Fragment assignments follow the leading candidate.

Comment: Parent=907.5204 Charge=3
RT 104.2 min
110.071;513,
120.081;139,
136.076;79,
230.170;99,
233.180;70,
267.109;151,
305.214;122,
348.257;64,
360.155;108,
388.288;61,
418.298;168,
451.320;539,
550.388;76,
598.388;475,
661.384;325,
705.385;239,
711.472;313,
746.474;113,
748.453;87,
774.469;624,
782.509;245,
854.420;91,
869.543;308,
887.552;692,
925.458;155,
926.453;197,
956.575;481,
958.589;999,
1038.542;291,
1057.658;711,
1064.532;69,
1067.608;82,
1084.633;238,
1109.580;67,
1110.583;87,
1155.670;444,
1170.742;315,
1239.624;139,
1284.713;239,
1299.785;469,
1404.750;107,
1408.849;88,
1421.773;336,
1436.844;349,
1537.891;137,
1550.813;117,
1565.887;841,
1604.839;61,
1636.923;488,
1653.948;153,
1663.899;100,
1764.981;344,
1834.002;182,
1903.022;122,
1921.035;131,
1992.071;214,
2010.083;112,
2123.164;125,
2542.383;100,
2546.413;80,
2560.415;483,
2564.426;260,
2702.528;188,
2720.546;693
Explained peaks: 451.32 = y_1 +K(tmtpro); 598.39 = y_2 +F; 711.47 = y_3 +L; 782.51 = y_4 +A; 869.54 = y_5 +S; 956.58 = y_6 +S; 1084.63 = y_7 +Q; 1155.67 = y_8 +A; 1284.71 = y_9 +E; 1421.77 = y_10 +H; 1550.81 = y_11 +E; 1663.90 = y_12 +L; 1834.00 = y_14 +AV; 418.30 = b_1 +(tmtpro)-I; 661.38 = b_3 +NE; 774.47 = b_4 +I; 887.55 = b_5 +L; 958.59 = b_6 +A; 1057.66 = b_7 +V; 1170.74 = b_8 +L; 1299.79 = b_9 +E; 1436.84 = b_10 +H; 1565.89 = b_11 +E; 1636.92 = b_12 +A; 1764.98 = b_13 +Q; 2010.08 = b_16 +SSA; 2123.16 = b_17 +L; 1067.61 = y_7-17; 1404.75 = y_10-17; 1921.04 = b_15-18; 1992.07 = b_16-18; 746.47 = a_4; 1408.85 = a_10; 1537.89 = a_11; 2720.55 = p; 267.11 = EH internal; 110.07 = Imm-H; 120.08 = Imm-F; 305.21 = cleaved tag
Candidates:
- (tmtpro)-INEILAVLEHEAQSSALFK(tmtpro), 0.99
PTMs: a TMTpro tag on the N-terminus and a TMTpro tag on K19 | Molecular formula: C111[13C]14H204N26[15N]4O36 | Precursor mass error: -0.4 ppm | Bond coverage: 17 of 18 | Precursor neutral mass: 2719.539 Da | Residues whose order the peaks leave open: N2-E3

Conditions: Sample source (organism): Rattus norvegicus. Sample details: material: hippocampus; time: aged (70 weeks old at start); tmt mix: ethanol gavage and water gavage rats; fraction: 14. The sample was digested using trypsin. These spectra were measured on Q Exactive HF.